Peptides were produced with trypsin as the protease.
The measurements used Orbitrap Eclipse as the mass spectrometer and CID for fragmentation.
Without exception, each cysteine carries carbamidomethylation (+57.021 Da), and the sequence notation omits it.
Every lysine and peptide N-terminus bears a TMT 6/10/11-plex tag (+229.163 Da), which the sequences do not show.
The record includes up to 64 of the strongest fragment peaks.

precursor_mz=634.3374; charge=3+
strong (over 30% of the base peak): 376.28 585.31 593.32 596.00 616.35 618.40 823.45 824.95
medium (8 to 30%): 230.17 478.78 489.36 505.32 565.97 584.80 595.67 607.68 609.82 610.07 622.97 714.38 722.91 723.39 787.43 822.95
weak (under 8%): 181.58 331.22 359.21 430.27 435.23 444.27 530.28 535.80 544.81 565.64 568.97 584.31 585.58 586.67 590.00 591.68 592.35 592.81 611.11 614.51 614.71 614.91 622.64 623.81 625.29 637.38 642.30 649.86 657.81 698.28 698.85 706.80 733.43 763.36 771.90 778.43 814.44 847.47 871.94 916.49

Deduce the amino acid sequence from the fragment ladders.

With a charge of 3+, the precursor at m/z 634.3374 amounts to 1899.990 Da as a neutral molecule.

y ions: C-terminus first, starting mass water plus a proton (19.018):
y1 376.28: +357.26 = K(+229.16)
y2 505.32: +129.04 = E
y3 618.40: +113.08 = L/I
y4 733.43: +115.03 = D
y5 847.47: +114.04 = N
From the last y ion up to MH+: 1053.53 = a gap (residues unknown)

b series | from N-terminus | start H+ (1.007):
b1 359.21: +358.20 = E with the terminal +229.16
b3 530.28: +171.07 = perhaps G + N (order unknown)

From b 530.28, y 847.47 and the neutral mass: 524.25 = a gap (residues unknown)

These steps get as far as E(171.07 Da)(524.25 Da)NDLEK, leaving the gaps open. L = Leu or Ile.

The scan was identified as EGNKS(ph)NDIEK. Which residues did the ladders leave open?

GN weighs 171.064, for the gap of 171.07.
K(tmt)S(ph) weighs 524.256, for the gap of 524.25.
Peptide mass: 1899.991 Da (calculated).

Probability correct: 99%
Explained peaks:
mz,ion
230.17,intact tag
331.22,a1
359.21,b1
376.28,y1
444.27,b4++
478.78,b5-H3PO4++
505.32,y2
530.28,b3
535.80,b6-H3PO4++
593.32,b7-H3PO4++
618.40,y3
637.38,y7-H3PO4++
642.30,b7++
649.86,b8-H3PO4++
698.85,b8++
714.38,b9-H3PO4++
722.91,y9-H3PO4++
733.43,y4
763.36,b9++
771.90,y9++
847.47,y5
916.49,y6-H3PO4